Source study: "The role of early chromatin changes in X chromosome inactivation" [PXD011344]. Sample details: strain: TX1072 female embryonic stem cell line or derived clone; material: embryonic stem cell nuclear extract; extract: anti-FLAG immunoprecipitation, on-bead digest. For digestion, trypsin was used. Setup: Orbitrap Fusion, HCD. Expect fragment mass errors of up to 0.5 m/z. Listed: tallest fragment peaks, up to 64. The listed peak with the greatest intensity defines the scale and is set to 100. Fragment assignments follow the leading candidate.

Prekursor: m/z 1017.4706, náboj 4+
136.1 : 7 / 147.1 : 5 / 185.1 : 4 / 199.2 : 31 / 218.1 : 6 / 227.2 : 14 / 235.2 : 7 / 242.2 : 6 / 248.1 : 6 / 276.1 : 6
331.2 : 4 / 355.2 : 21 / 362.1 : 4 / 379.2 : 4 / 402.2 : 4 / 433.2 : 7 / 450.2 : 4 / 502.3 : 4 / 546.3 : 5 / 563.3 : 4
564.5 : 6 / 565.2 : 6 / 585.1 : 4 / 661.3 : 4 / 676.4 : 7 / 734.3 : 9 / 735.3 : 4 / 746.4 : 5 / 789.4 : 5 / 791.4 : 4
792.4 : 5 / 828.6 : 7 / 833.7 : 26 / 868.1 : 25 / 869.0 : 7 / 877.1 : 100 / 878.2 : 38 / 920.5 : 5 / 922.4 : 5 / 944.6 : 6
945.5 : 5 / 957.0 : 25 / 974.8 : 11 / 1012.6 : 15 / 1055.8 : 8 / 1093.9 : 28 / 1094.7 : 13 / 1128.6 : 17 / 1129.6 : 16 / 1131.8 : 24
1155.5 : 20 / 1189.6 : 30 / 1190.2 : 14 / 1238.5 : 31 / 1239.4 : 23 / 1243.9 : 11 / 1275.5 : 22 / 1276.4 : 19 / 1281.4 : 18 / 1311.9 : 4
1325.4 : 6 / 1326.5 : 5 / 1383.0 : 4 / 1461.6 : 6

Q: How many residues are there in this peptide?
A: Length: 35 residues.

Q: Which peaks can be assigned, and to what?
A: 147.1: y(1) +K, 218.1: y(2) +A, 331.2: y(3) +L, 402.2: y(4) +A, 944.6: y(8), 1275.5: y(11) +SED, 1461.6: y(12) +W, 877.1: y(15) 2+ +PHG, 1243.9: y(21) 2+, 1325.4: y(22) 2+ +Y, 974.8: y(25) 3+ +GTN, 1093.9: y(28) 3+ +DEL, 1189.6: y(31) 3+ +CAI, 1238.5: y(32) 3+ +F, 227.2: b(2) +LI, 355.2: b(3) +Q, 502.3: b(4) +F, 789.4: b(7) +CAI, 1128.6: b(10)-H2O, 199.2: a(2), 136.1: Y immonium, 1276.4: y(11) isotope

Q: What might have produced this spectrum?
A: LIQFCAIDELGTNYPKDMFDPHGWSEDSYYEALAK
Assignment confidence: 98%